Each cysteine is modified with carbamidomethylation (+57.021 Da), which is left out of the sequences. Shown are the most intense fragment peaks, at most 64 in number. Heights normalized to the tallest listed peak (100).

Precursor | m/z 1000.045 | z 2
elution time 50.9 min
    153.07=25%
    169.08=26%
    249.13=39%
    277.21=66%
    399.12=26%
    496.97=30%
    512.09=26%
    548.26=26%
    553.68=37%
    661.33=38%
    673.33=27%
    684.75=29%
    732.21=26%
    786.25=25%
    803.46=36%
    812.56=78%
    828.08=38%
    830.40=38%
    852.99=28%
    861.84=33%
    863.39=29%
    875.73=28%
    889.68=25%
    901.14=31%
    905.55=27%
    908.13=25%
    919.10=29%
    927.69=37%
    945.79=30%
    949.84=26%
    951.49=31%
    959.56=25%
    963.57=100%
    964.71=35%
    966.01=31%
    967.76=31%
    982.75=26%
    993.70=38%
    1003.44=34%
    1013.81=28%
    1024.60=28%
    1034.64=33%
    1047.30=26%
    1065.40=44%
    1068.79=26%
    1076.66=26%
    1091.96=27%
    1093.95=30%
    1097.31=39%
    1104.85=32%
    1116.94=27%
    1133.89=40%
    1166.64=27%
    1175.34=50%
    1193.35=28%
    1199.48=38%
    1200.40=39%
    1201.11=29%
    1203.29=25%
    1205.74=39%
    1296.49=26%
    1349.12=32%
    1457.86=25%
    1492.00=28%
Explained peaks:
249.13  a2
277.21  b2
812.56  y15++
852.99  y16-H2O++
905.55  b8-H2O
963.57  y9
964.71  y9 isotope
1076.66  y10
1205.74  y11
Rank 1: IYVPGTYEIPTIASYIAK, 90%
From protein: 6,7-dimethyl-8-ribityllumazine synthase (ribH, Q9ZNM0)
Protein positions: 52-69
Order taken from the database: I1-Y2, P4-Y7, P10-K18

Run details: The sample was prepared from Buchnera aphidicola str. APS (Acyrthosiphon pisum). The sample: strain: APS (symbiont of Acyrthosiphon pisum); material: Buchnera cells isolated from pea aphids; host: Acyrthosiphon pisum line LSR1, 4th instar. The proteins had been digested by trypsin. Measured on Orbitrap Fusion. MS2 resolution: low (0.5 m/z tolerance).